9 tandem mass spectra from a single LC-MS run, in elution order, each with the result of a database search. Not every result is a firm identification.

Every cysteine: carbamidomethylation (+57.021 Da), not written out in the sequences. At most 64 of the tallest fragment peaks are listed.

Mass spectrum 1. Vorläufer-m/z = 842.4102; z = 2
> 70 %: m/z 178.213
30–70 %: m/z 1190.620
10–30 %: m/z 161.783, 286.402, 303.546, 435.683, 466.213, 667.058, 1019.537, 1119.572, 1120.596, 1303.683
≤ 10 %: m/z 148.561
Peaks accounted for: 1119.57 y(9) | 1190.62 y(10) +A | 1303.68 y(11) +L
Top hit: GCYLATGSK[+114.0429]DQTIR
Certainty: 60%
Runners-up: none in contention
Precursor neutral mass: 1682.806 Da

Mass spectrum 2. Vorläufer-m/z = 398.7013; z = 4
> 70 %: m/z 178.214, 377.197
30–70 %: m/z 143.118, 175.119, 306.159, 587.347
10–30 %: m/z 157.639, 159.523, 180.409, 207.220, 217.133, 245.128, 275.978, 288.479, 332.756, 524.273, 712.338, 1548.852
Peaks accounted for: 175.12 y(1) +R | 306.16 y(2) +M | 377.20 y(3) +A | 524.27 y(4) +F | 712.34 y(6) +ST
Top hit: AGICHK[+114.0429]VSTFAMR
Certainty: 90%
Runners-up: none in contention
Chemical formula: C67H110N22O19S2; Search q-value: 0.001; Precursor neutral mass: 1590.776 Da

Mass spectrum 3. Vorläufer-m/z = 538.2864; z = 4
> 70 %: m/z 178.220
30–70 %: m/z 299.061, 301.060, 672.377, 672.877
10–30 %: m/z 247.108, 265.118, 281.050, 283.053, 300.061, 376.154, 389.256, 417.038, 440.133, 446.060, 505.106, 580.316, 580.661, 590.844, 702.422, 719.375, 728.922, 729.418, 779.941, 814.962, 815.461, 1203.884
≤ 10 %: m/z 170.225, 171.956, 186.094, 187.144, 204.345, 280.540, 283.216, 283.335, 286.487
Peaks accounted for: 389.26 y(3) +NKK | 702.42 y(6) +VVD | 590.84 y(9)^2 +VHK[+114.0429] | 672.38 y(10)^2 +Y | 728.92 y(11)^2 +I | 814.96 y(13)^2 +AT | 376.15 b(3)-H2O | 265.12 a(2) | 672.88 y(10)^2 isotope | 729.42 y(11)^2 isotope | 815.46 y(13)^2 isotope
Top hit: EYTQATIYVHK[+114.0429]VVDNKK
Certainty: 85%
Runners-up: none in contention
Chemical formula: C96H152N26O30; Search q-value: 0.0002; Precursor neutral mass: 2149.116 Da

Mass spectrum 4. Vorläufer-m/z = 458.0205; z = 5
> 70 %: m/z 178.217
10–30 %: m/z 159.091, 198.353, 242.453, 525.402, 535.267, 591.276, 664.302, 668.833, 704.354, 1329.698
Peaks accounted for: 535.27 y(4) | 664.30 y(5) +E | 668.83 y(11)^2 | 704.35 y(12)^2 +A | 159.09 imm. W
Top hit: FTK[+114.0429]VCEALEHGHVEWSSR
Certainty: 60%
Runners-up: none in contention
Precursor neutral mass: 2285.066 Da

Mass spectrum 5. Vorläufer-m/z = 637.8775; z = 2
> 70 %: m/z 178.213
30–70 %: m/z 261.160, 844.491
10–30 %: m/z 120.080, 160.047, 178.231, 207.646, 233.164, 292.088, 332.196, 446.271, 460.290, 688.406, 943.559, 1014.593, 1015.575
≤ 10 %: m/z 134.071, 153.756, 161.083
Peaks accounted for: 446.27 y(3) +GK[+114.0429]K | 688.41 y(5) +LE | 844.49 y(7) +GV | 943.56 y(8) +V | 1014.59 y(9) +A | 261.16 b(2) +FL | 332.20 b(3) +A | 233.16 a(2) | 120.08 imm. F
Top hit: FLAVGVLEGK[+114.0429]K
Certainty: 98%
Runners-up: none in contention
Chemical formula: C59H99N15O16; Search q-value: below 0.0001; Precursor neutral mass: 1273.740 Da

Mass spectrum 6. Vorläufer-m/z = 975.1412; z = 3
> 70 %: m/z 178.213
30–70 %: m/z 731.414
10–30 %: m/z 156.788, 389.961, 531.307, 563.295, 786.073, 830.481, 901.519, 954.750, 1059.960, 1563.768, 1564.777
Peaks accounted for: 731.41 y(5) | 830.48 y(6) +V | 901.52 y(7) +A | 1563.77 y(15) | 1564.78 y(15) isotope
Top hit: LATTACTLGDGEAVGADSGTSSAVSLK[+114.0429]NR
Certainty: 60%
Runners-up: none in contention
Precursor neutral mass: 2922.402 Da

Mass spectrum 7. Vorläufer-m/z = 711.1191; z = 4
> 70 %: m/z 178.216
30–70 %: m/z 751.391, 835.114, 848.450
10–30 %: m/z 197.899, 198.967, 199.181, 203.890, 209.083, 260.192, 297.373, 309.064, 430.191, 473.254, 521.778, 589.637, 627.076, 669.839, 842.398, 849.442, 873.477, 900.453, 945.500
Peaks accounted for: 751.39 y(7) | 848.45 y(8) +P | 945.50 y(9) +P | 473.25 y(9)^2 | 521.78 y(10)^2 +P | 430.19 b(4) | 669.84 b(11)^2 | 900.45 b(15)^2
Top hit: SDNIK[+114.0429]PKSAPWNSFLPPPPPMPGPR
Certainty: 50%
Runners-up: SDNIKPK[+114.0429]SAPWNSFLPPPPPMPGPR 35%
The site of the modification is ambiguous.
Precursor neutral mass: 2840.447 Da

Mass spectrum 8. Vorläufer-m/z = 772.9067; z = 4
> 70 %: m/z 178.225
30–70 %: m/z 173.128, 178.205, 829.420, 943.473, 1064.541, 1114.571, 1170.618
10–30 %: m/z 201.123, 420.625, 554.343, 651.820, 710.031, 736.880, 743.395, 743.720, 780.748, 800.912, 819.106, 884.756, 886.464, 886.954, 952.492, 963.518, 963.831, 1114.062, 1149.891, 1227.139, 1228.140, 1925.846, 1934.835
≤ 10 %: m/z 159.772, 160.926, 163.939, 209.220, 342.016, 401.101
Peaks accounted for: 651.82 y(11)^2 | 736.88 y(13)^2 +GI | 800.91 y(14)^2 +Q | 829.42 y(15)^2 +G | 943.47 y(17)^2 +DL | 1064.54 y(18)^2 +K[+114.0429] | 710.03 y(18)^3 | 1114.06 y(19)^2 +V | 1170.62 y(20)^2 +L | 780.75 y(20)^3 | 1227.14 y(21)^2 +I | 963.52 y(25)^3 | 201.12 b(2) +SL | 173.13 a(2) | 1114.57 y(19)^2 isotope
Top hit: SLSSNFILVK[+114.0429]DLGQGIQNSVTDRPETR
Certainty: 90%
Runners-up: none in contention
Chemical formula: C131H218N40O46; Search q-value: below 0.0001; Precursor neutral mass: 3087.598 Da

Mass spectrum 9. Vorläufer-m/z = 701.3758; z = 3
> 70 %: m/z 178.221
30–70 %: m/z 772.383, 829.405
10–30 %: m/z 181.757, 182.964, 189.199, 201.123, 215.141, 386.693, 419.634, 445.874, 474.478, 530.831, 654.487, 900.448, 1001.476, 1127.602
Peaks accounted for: 772.38 y(6) | 386.69 y(6)^2 | 829.41 y(7) +G | 900.45 y(8) +A | 1001.48 y(9) +T | 201.12 a(2)
Top hit: DLLK[+114.0429]GSLLFTAGPLEEER
Certainty: 60%
Runners-up: none in contention
Precursor neutral mass: 2101.106 Da

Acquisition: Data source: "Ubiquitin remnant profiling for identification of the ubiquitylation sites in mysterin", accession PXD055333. Sample organism: Homo sapiens. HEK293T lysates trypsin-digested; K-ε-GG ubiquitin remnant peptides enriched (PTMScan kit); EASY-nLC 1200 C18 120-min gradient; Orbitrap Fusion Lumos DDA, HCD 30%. Recorded for this sample: strain: HEK293T; material: cells; extract: K-ε-GG ubiquitin remnant peptide enrichment. Digestion enzyme: trypsin. Mass spectrometer Orbitrap Fusion Lumos, fragmentation HCD.